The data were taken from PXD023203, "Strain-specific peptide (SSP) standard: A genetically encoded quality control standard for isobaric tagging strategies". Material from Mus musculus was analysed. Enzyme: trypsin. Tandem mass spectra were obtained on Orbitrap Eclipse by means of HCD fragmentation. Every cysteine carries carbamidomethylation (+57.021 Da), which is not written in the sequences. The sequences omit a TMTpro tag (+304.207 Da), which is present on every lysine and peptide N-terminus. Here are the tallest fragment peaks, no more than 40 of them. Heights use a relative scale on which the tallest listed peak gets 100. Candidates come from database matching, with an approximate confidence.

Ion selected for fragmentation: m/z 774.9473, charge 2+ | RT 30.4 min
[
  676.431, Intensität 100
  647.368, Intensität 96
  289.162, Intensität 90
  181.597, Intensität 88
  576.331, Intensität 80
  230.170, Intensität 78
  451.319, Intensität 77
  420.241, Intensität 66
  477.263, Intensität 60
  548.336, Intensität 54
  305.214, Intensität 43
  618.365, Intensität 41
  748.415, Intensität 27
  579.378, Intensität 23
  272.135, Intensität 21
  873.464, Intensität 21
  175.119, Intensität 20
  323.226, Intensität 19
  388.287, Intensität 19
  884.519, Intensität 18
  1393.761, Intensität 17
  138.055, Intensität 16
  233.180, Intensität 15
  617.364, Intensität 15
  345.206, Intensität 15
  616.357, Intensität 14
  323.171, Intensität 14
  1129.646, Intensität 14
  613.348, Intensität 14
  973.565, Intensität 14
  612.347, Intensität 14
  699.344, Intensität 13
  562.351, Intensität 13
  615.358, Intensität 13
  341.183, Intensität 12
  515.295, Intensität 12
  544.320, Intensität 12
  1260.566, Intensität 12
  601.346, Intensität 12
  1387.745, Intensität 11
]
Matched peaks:
305.214,whole tag
323.171,internal-PPQ
420.241,b(1)
451.319,y(1)
477.263,b(2)
548.336,a(3)
562.351,y(2)-NH3
576.331,b(3)
579.378,y(2)
647.368,b(4)
676.431,y(3)
873.464,b(6)
884.519,y(5)-H2O
973.565,y(6)
1129.646,y(8)
Call: DGVAEPPQK
Match confidence: firm
PTMs: only the fixed ones
Chemical formula: C56[13C]14H115N13[15N]4O21
Monoisotopic mass: 1547.8805 Da
Mass error: -0.3 ppm
Intensity explained: 53%
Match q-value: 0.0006
Source protein: Starch-binding domain-containing protein 1 (Stbd1, Q8C7E7)
Protein positions: 33-41
Precursor neutral mass: 1547.880 Da
Stretches of unproven order: E5-P6